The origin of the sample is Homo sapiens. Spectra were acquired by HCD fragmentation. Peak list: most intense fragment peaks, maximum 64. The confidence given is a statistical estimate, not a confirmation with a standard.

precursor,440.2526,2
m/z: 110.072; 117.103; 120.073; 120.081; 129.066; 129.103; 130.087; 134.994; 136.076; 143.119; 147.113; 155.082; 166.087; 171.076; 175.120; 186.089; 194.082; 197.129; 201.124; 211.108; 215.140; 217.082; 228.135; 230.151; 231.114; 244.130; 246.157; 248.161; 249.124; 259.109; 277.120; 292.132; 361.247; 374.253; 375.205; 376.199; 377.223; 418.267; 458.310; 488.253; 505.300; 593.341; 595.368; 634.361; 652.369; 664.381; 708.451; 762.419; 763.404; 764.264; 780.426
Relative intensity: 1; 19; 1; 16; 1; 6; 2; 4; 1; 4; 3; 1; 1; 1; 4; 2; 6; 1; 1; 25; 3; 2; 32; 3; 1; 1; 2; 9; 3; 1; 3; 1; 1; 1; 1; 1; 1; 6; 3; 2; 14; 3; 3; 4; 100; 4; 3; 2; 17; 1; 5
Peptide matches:
1. VQFSGLTK	confident
Modified residues: none; Elemental formula: C40H66N10O12; Theoretical neutral mass: 878.4862 Da; Error: +5.1 ppm; Explained intensity: 76%; Cleavages seen: 7 of 7; Protein match: Filamin-A (FLNA, P21333); Neutral mass: 878.491 Da
Fragment assignments:
ion	m/z
imm. F	120.081
y1-H2O	129.103
y1-NH3	130.087
y1	147.113
internal LT-H2O	197.129
y4-NH3++	201.124
b2-NH3	211.108
internal LT	215.140
b2	228.135
y2-H2O	230.151
y2	248.161
internal FSG	292.132
y3	361.247
b3	375.205
y4	418.267
y5	505.300
y6-H2O	634.361
y6	652.369
y7-H2O	762.419
y7-NH3	763.404
y7	780.426